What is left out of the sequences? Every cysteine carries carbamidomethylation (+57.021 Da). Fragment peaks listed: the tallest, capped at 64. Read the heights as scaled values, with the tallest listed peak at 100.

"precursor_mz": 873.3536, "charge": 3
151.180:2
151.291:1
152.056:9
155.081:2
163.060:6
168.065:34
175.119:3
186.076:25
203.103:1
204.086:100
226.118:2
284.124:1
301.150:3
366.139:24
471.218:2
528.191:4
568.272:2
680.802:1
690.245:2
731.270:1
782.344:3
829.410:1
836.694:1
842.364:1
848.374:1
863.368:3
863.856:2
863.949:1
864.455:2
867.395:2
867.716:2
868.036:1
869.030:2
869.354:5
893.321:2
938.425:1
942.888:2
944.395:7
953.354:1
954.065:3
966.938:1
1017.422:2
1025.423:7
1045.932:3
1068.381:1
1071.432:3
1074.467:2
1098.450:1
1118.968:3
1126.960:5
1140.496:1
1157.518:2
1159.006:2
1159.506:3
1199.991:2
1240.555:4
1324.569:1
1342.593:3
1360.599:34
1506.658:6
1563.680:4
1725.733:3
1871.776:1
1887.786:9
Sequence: TTCNPCPLGYKEEN[Deamidated]NTGECCGR (confidence 75%); alternatively anything else (confidence 25%)
Observed mass: 2617.039 Da
Peak assignments:
y1: 175.119
b2: 203.103
y16++: 942.888
b8: 944.395
y8: 953.354
y9: 1068.381
y18++: 1071.432

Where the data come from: Digested with trypsin. Ion dissociation was performed by HCD.